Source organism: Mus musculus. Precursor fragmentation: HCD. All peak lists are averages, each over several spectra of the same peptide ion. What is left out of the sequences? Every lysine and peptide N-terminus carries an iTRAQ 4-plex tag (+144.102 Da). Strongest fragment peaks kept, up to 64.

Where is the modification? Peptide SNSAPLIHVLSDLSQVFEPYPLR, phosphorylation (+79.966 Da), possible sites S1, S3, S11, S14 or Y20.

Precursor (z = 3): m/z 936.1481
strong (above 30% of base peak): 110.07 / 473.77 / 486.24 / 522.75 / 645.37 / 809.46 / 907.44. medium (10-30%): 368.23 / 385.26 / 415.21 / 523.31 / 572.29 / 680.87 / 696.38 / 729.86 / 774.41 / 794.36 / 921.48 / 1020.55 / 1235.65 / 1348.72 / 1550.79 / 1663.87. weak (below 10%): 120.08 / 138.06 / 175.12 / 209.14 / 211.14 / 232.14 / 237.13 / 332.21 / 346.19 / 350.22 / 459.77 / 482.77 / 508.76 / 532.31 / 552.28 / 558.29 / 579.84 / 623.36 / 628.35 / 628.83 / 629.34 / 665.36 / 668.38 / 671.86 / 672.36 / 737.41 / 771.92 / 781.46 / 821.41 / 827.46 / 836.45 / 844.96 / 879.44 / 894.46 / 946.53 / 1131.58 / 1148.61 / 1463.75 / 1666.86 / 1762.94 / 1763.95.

Site: S3. Peptide: SNS(+79.97)APLIHVLSDLSQVFEPYPLR. Looking at b(1) at 232.14 and b(2) at 346.19, the match is with S3, not with S1. Checked against b(8)^2+ at 522.75, b(9)^2+ at 572.29 and b(7) at 907.44: S3 fits, no fit for S11. Ion evidence (b(8)^2+ at 522.75, b(7) at 907.44 and y(10) at 1235.65) fits S3, not S14.

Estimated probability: 98%
Peak annotations: immonium H = 110.07, b(8)^2+ = 522.75, y(5) = 645.37, b(4)-H3PO4 = 486.24, b(8)-H3PO4^2+ = 473.77, b(7)-H3PO4 = 809.46, b(7) = 907.44, y(7) = 921.48, b(3)-H3PO4 = 415.21, y(10) = 1235.65, b(12)-H3PO4^2+ = 680.87, b(6)-H3PO4 = 696.38, b(9)^2+ = 572.29, y(14) = 1663.87, b(12)^2+ = 729.86, b(6) = 794.36, y(13) = 1550.79, y(8) = 1020.55, y(3) = 385.26, y(6) = 774.41, y(3)-NH3 = 368.23, y(11) = 1348.72, y(9) = 1148.61, b(10)-H3PO4^2+ = 579.84, int HV = 237.13, y(1) = 175.12, int HV-CO = 209.14, a(7) = 879.44, b(2) = 346.19, y(12) = 1463.75, b(15)-H3PO4^2+ = 844.96, y(15) iso1 = 1763.95, b(8)-H3PO4 = 946.53, b(13)-H3PO4^2+ = 737.41, int IHV = 350.22, b(10)^2+ = 628.83, immonium F = 120.08, y(15) = 1762.94, b(1) = 232.14, int PL = 211.14, y(5)-NH3 = 628.35, y(9)-NH3 = 1131.58, b(11)-H3PO4^2+ = 623.36